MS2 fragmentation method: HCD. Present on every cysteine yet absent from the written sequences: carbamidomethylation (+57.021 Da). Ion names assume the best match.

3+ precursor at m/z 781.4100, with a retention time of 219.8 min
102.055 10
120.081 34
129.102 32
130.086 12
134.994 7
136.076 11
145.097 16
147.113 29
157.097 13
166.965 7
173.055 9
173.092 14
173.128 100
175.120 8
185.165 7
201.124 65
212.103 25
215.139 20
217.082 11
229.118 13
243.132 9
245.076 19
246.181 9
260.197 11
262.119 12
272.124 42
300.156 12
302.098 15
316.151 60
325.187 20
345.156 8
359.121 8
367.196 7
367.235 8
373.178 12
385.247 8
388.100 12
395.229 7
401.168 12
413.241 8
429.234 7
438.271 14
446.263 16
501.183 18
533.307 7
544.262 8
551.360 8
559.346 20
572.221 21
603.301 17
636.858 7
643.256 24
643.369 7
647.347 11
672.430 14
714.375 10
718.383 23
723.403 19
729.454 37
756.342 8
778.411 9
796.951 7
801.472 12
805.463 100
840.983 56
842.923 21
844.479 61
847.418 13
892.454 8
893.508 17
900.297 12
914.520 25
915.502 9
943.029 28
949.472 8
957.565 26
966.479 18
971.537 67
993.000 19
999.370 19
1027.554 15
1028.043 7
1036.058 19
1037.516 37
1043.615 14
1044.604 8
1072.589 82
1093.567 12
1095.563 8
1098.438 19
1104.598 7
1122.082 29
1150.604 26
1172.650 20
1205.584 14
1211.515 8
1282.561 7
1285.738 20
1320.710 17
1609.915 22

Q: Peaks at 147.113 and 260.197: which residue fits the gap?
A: The two peaks differ by 113.084; this matches leucine or isoleucine (L/I), residue mass 113.084.

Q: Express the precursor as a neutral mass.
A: It comes to 2341.208 Da, via (m/z − 1.00728) × 3.

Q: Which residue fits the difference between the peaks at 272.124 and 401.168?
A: The gap comes to 129.044. The residue that fits is glutamate (E), residue mass 129.043.

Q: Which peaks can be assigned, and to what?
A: 147.113 is y_1 +K; 260.197 is y_2 +L; 672.430 is y_6; 801.472 is y_7 +E; 1043.615 is y_9 +NK; 1172.650 is y_10 +E; 1285.738 is y_11 +L; 643.369 is y_11^2+; 1609.915 is y_14 +PNI; 805.463 is y_14^2+; 840.983 is y_15^2+ +A; 914.520 is y_16^2+ +F; 943.029 is y_17^2+ +G; 971.537 is y_18^2+ +G; 1036.058 is y_19^2+ +E; 1093.567 is y_20^2+ +D; 1122.082 is y_21^2+ +G; 157.097 is b_2 +VG; 272.124 is b_3 +D; 401.168 is b_4 +E; 130.086 is y_1-NH3; 796.951 is y_14-NH3^2+; 1027.554 is y_19-NH3^2+; 129.102 is a_2; 262.119 is GGF internal; 300.156 is EGL internal; 302.098 is GDE internal; 325.187 is PNI internal; 359.121 is GDEG internal; 413.241 is GLEL internal; 438.271 is PNIL internal; 102.055 is immonium E; 120.081 is immonium F

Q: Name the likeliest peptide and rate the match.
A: VGDEGGFAPNILENKEGLELLK (0.90)

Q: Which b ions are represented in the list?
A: b2, b3 and b4.

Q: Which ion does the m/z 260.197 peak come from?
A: The signal at m/z 260.197 is annotated y_2: the last 2 residues (LK), charge 1+.

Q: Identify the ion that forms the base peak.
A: It is y_14^2+ at m/z 805.463: the last 14 residues (PNILENKEGLELLK), charge 2+.

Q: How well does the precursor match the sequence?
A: Using the theoretical m/z of 781.4128, one obtains an error of -3.6 ppm.